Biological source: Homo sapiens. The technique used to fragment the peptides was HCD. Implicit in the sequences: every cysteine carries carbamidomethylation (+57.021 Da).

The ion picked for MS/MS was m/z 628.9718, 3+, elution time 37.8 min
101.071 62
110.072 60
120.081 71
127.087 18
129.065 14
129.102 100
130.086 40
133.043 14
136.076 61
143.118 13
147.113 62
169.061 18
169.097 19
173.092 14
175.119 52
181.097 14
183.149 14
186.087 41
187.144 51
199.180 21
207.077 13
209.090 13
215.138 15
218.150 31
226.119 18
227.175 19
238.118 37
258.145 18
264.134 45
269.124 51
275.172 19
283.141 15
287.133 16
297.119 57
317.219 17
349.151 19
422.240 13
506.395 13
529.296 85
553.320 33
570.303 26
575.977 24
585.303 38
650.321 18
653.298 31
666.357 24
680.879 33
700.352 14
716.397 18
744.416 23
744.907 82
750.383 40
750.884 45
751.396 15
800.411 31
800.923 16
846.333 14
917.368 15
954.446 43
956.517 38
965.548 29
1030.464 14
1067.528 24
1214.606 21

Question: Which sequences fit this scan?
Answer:
- QGGAATGQFLCQHPDVAK, near certain

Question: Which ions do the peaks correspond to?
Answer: 101.071 (a1), 110.072 (H immonium), 120.081 (F immonium), 129.102 (y1-H2O), 130.086 (y1-NH3), 133.043 (C(cam) immonium), 147.113 (y1), 169.061 (b2-NH3), 186.087 (b2), 218.150 (y2), 269.124 (internal-TGQ-H2O), 287.133 (internal-TGQ), 297.119 (b4-NH3), 317.219 (y3), 529.296 (y5), 653.298 (b8-H2O), 666.357 (y6), 954.446 (y8), 1067.528 (y9), 1214.606 (y10)

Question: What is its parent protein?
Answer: 4-trimethylaminobutyraldehyde dehydrogenase (ALDH9A1, P49189), residues 210 to 227.

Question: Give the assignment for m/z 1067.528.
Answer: The peak at m/z 1067.528 is y9: the last 9 residues (LCQHPDVAK), charge 1+.

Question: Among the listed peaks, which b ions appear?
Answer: b2.

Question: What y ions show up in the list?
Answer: y1, y2, y3, y5, y6, y8, y9 and y10.